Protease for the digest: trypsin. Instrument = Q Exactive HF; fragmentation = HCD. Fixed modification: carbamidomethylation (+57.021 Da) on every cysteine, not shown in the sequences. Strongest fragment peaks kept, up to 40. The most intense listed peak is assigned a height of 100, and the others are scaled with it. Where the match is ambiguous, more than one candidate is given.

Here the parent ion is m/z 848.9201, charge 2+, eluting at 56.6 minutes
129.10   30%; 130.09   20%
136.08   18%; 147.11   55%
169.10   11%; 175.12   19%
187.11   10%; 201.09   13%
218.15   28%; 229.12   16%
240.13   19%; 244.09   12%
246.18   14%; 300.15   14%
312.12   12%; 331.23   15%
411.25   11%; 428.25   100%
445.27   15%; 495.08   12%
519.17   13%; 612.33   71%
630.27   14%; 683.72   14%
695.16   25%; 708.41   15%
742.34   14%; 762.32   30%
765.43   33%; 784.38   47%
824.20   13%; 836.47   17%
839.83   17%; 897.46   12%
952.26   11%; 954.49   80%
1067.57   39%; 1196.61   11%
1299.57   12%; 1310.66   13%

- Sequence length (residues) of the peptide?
  It has 17 residues.

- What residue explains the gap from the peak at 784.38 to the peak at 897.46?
  Gap 113.08: leucine or isoleucine (L/I), residue mass 113.08.

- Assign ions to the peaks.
  428.25 -> y4, 954.49 -> y10, 612.33 -> y6, 147.11 -> y1, 784.38 -> y8, 1067.57 -> y11, 129.10 -> y1-H2O, 130.09 -> y1-NH3, 240.13 -> b3-H2O, 630.27 -> b6, 300.15 -> int. EIG, 201.09 -> int. AE, 1310.66 -> y13, 897.46 -> y9, 244.09 -> int. EN, 169.10 -> b2-H2O, 1196.61 -> y12, 187.11 -> b2

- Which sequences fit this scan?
  1) VSAENEIGIGDPSPPSK (99%)